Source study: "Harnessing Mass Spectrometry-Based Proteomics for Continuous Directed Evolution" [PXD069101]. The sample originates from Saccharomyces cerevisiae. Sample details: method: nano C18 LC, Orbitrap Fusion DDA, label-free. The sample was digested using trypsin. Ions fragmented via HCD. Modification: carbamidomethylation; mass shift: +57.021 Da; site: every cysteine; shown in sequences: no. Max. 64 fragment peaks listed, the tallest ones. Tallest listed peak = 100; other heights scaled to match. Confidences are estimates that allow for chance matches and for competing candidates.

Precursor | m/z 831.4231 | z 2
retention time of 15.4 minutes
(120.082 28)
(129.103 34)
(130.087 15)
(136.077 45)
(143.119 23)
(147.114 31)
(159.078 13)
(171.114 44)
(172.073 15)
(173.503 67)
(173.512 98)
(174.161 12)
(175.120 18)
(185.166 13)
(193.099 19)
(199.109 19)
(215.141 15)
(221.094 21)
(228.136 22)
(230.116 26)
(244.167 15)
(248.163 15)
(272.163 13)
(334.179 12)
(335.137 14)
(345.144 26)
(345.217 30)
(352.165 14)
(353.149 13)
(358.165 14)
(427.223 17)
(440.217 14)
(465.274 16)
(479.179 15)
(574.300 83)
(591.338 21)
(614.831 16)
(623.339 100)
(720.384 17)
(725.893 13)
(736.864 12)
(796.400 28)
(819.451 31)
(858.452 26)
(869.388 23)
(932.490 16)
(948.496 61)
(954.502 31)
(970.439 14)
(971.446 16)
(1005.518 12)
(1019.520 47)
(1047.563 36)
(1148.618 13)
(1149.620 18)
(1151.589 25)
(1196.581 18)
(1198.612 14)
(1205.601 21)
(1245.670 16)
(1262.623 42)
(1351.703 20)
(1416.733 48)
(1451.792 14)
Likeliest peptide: GLTQGWSNTNNLQTK (prob. 99%)
Mods: none
Molecular formula: C70H112N22O25
Error: +8.9 ppm
Explained intensity: 20%
Bonds covered: 8 of 14
Species: Saccharomyces cerevisiae
Order taken from the database: G1-L2, N8-Q13
Peak labels:
- 1019.520: y9
- 171.114: b2
- 1262.623: y11
- 129.103: y1-H2O
- 147.114: y1
- 143.119: a2
- 1205.601: y10
- 932.490: y8
- 130.087: y1-NH3
- 244.167: a3
- 248.163: y2
- 440.217: b5-NH3
- 272.163: b3